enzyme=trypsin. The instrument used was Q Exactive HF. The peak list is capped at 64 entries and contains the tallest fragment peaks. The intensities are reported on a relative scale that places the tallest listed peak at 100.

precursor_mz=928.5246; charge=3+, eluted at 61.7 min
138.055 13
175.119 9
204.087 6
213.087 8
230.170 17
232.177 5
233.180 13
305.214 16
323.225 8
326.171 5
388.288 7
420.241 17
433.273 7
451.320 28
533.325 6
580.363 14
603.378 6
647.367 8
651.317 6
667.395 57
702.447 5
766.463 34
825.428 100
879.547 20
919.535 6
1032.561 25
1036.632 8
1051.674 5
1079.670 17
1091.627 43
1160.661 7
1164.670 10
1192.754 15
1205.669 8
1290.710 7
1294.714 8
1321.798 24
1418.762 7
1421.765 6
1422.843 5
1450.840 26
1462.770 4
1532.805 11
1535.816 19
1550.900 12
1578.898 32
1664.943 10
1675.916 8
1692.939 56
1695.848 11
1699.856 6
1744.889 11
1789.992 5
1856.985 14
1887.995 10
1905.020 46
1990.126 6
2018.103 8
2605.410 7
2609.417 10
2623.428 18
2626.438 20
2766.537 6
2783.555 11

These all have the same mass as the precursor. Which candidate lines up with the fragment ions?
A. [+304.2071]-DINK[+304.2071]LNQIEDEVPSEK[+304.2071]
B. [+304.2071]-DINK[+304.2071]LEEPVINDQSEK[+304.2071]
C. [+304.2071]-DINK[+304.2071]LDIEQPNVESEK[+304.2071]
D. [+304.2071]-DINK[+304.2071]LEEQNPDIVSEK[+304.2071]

D fits best. The b and y ion matches total 8 for A, 11 for B, 8 for C and 20 for D.

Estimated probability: 0.99
Ion assignments: 451.320 -> y1, 580.363 -> y2, 667.395 -> y3, 766.463 -> y4, 879.547 -> y5, 1091.627 -> y7, 1205.669 -> y8, 1462.770 -> y10, 420.241 -> b1, 533.325 -> b2, 647.367 -> b3, 1079.670 -> b4, 1192.754 -> b5, 1321.798 -> b6, 1450.840 -> b7, 1578.898 -> b8, 1692.939 -> b9, 1789.992 -> b10, 1905.020 -> b11, 2018.103 -> b12, 1675.916 -> b9-NH3, 1887.995 -> b11-NH3, 1051.674 -> a4, 1422.843 -> a7, 1550.900 -> a8, 1664.943 -> a9, 2783.555 -> precursor, 213.087 -> int. PD, 326.171 -> int. PDI, 305.214 -> tag ion